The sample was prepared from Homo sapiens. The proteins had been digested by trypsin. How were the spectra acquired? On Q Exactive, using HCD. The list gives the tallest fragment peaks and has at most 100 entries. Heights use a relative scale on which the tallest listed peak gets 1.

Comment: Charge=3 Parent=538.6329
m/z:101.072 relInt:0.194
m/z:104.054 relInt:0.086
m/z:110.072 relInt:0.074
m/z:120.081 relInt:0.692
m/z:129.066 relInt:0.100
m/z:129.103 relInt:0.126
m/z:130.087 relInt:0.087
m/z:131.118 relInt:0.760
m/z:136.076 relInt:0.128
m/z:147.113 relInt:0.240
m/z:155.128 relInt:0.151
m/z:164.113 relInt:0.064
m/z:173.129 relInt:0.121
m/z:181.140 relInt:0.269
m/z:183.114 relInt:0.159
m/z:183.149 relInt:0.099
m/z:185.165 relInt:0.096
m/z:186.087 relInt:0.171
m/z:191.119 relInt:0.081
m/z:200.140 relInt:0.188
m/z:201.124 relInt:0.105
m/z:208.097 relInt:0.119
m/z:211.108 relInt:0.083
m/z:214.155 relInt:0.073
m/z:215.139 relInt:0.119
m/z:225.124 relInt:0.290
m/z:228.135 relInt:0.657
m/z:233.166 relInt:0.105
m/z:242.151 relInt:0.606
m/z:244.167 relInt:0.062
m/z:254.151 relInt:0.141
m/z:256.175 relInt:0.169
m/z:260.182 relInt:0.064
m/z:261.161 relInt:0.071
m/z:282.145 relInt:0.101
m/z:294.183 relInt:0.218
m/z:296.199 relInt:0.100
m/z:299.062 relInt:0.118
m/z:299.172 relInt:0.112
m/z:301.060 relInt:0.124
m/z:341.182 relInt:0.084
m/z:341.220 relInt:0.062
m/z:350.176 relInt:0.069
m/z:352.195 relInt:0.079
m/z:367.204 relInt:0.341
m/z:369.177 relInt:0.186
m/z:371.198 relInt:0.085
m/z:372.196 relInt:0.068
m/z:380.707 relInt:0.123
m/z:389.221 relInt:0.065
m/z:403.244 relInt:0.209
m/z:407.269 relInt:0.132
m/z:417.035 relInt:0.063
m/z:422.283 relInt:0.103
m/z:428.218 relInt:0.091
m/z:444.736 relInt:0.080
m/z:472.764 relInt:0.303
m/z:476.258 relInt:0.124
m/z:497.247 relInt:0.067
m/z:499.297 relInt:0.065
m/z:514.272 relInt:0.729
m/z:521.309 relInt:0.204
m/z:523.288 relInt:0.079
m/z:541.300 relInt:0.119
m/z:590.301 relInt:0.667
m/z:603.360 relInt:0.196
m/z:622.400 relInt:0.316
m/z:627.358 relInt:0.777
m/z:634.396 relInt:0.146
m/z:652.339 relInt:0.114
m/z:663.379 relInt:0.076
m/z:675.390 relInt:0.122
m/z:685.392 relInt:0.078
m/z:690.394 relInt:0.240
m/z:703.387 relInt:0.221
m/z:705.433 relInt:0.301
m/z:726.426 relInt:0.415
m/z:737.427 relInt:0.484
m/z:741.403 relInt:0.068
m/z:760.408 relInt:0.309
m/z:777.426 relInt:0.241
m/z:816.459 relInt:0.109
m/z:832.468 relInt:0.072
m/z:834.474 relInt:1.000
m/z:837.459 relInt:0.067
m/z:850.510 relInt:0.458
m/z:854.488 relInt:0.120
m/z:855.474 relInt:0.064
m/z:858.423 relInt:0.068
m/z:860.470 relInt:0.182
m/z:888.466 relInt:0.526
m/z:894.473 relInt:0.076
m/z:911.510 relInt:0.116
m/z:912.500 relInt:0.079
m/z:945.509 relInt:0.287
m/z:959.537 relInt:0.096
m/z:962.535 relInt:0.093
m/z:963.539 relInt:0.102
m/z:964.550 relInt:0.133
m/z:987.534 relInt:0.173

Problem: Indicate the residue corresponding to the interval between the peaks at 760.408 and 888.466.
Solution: The gap equals 128.058 and corresponds to glutamine (Q), which has a residue mass of 128.059.

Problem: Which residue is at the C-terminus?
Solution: Arginine (R)

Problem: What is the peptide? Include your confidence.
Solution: R(+6)PSENLGQVLFGER(+6) (very strong)

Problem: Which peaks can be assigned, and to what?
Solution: 101.072 (imm Q), 120.081 (imm F), 164.113 (y1-NH3), 181.140 (y1), 260.182 (b2), 299.172 (int. LGQ), 341.220 (int. QVL), 350.176 (y3-NH3), 352.195 (b6++), 367.204 (y3), 372.196 (b7-NH3++), 380.707 (b7++), 444.736 (b8++), 476.258 (b4), 497.247 (y4-NH3), 514.272 (y4), 590.301 (b5), 627.358 (y5), 675.390 (a6), 703.387 (b6), 726.426 (y6), 760.408 (b7), 837.459 (y7-NH3), 854.488 (y7), 860.470 (a8), 888.466 (b8), 894.473 (y8-NH3), 911.510 (y8), 959.537 (a9), 987.534 (b9)